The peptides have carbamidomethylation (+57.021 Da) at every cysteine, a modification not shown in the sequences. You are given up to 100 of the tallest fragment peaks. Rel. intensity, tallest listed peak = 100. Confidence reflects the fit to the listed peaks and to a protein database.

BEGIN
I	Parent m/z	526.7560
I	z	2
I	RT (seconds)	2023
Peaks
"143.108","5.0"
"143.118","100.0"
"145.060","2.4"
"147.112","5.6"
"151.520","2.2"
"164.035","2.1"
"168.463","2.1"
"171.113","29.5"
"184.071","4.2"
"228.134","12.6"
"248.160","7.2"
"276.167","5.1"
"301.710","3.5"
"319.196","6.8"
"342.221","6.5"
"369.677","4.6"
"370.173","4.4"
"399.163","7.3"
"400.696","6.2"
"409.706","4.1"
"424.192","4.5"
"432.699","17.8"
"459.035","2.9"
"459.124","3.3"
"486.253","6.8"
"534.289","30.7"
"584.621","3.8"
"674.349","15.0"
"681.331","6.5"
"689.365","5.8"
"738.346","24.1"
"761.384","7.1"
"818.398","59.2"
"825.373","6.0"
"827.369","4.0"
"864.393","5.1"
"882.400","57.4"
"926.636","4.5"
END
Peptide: GIGSGM[+15.9949]GGTATK, almost certain, 99%
Precursor mass error: +0.6 ppm
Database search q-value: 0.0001
Neutral mass: 1051.497 Da
Ions assigned: 143.118 -> a2 | 818.398 -> y10-CH4SO | 882.400 -> y10 | 534.289 -> y6 | 171.113 -> b2 | 738.346 -> y8 | 432.699 -> y10-H2O++ | 674.349 -> y8-CH4SO | 228.134 -> b3 | 248.160 -> y2 | 761.384 -> y9-CH4SO | 319.196 -> y3 | 681.331 -> y7 | 825.373 -> y9 | 147.112 -> y1 | 864.393 -> y10-H2O | 369.677 -> y8++ | 145.060 -> int. GS

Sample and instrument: Conditions of this sample: organism: Bdellovibrio bacteriovorus; material: cells; extract: whole cell extract; method: Q Exactive, HCD, 120 min gradient. Protease for the digest: trypsin. Which fragmentation method? HCD.